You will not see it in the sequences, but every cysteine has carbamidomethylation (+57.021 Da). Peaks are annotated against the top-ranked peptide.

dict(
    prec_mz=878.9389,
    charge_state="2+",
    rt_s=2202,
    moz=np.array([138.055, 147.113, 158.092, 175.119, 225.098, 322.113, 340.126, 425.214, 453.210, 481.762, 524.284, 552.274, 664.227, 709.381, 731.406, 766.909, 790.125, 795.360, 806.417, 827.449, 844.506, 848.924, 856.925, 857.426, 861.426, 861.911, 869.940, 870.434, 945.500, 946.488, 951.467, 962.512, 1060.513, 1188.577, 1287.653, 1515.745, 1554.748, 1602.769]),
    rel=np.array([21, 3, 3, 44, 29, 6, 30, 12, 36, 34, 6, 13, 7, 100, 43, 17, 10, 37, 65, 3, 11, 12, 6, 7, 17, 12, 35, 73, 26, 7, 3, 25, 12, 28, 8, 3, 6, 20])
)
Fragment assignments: 175.119 -> y1; 806.417 -> y7; 962.512 -> y8; 481.762 -> y8++; 709.381 -> y12++; 225.098 -> b2; 340.126 -> b3; 453.210 -> b4; 552.274 -> b5; 795.360 -> b7; 951.467 -> b8; 158.092 -> y1-NH3; 945.500 -> y8-NH3; 1060.513 -> y9-NH3; 1188.577 -> y10-NH3; 1287.653 -> y11-NH3; 1515.745 -> y13-NH3; 1602.769 -> y14-NH3; 322.113 -> b3-H2O; 425.214 -> a4; 524.284 -> a5; 869.940 -> parent-H2O++; 870.434 -> parent-NH3++
Top candidate: HSDLVQDRPSTAQFR
Estimated probability: 99%
Modifications: none; Precursor mass error: -1.1 ppm; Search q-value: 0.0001

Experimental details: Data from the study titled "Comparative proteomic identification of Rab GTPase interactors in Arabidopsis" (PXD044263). Species of origin: Arabidopsis thaliana. Sample details: strain: Col-0; material: roots; treatment: naphthyl acetic acid; dose: 5 µM; time: 3 days after treatment (17 days growth); medium: 0.3x Murashige and Skoog, 1% sucrose, liquid; extract: anti-GFP co-immunoprecipitation of crosslinked microsomes. Protein cleavage by trypsin. What were the spectra measured on? Q Exactive.